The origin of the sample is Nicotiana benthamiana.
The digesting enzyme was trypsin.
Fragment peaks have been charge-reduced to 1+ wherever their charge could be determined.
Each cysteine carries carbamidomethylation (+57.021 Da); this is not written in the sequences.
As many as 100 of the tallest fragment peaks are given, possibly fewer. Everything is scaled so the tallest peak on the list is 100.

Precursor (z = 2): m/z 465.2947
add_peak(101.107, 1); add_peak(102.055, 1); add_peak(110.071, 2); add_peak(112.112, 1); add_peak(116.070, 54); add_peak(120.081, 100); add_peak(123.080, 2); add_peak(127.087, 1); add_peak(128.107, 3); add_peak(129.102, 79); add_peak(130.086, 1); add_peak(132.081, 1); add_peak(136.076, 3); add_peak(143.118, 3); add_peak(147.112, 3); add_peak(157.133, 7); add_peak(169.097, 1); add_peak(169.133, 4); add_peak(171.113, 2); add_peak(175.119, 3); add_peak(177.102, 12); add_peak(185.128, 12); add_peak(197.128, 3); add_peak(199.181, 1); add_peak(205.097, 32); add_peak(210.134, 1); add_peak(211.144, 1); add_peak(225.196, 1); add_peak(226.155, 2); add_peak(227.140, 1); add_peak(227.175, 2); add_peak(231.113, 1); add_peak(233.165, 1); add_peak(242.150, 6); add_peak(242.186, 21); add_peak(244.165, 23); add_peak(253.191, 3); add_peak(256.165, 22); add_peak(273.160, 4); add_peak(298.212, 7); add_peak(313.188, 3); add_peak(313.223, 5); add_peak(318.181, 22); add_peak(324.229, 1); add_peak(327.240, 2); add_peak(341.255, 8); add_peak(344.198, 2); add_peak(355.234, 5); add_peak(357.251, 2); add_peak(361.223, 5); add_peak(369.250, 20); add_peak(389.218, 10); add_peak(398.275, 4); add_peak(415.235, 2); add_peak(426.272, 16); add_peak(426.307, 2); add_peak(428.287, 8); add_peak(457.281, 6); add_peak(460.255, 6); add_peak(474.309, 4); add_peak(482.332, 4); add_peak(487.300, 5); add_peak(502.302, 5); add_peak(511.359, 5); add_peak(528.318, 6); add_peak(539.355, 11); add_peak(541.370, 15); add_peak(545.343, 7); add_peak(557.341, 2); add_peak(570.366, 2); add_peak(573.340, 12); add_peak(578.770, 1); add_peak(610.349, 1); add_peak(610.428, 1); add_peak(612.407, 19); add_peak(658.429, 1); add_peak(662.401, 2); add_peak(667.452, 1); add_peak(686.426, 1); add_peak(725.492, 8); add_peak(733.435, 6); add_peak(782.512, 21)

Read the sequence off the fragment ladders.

From precursor m/z 465.2947 and charge 2+, the neutral mass comes to 928.575 Da.

The y ions, taken from the C-terminus, build up from water plus a proton (19.018):
y1 116.070: +97.052 = P
y2 244.165: +128.095 = K
y3 357.251: +113.086 = L/I
y4 428.287: +71.036 = A
y5 541.370: +113.083 = L/I
y6 612.407: +71.037 = A
y7 725.492: +113.085 = L/I
y8 782.512: +57.020 = G
From the last y ion to the intact peptide (MH+): 147.07 = F

Starting from a proton (1.007), the b series reads from the N-terminus:
b2 205.097: +204.090 = a gap that may be F + G (this step gives no order)
b3 318.181: +113.084 = L/I
b4 389.218: +71.037 = A
b5 502.302: +113.084 = L/I
b6 573.340: +71.038 = A
b7 686.426: +113.086 = L/I
Beyond the last b ion, up to the whole peptide (MH+, less water): 225.15 = a gap that may be K + P (this step gives no order)

Peptide: FGLALALKP | calculated mass: 928.575 Da. The steps do not tell L from I, so the letters chosen there are not shown by the ladders.

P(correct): 99%
Peak assignments:
m/z 116.070: y1
m/z 244.165: y2
m/z 357.251: y3
m/z 428.287: y4
m/z 541.370: y5
m/z 612.407: y6
m/z 725.492: y7
m/z 782.512: y8
m/z 205.097: b2
m/z 318.181: b3
m/z 389.218: b4
m/z 502.302: b5
m/z 573.340: b6
m/z 686.426: b7
m/z 226.155: y2-H2O
m/z 227.140: y2-NH3
m/z 177.102: a2
m/z 361.223: a4
m/z 474.309: a5
m/z 545.343: a6
m/z 658.429: a7
m/z 143.118: int GL-CO
m/z 157.133: int LA-CO
m/z 171.113: int GL
m/z 185.128: int LA
m/z 242.150: int GLA
m/z 242.186: int LK
m/z 256.165: int ALA
m/z 298.212: int LAL
m/z 313.223: int ALK
m/z 355.234: int GLAL
m/z 369.250: int LALA
m/z 426.307: int LALK
m/z 101.107: imm. K
m/z 120.081: imm. F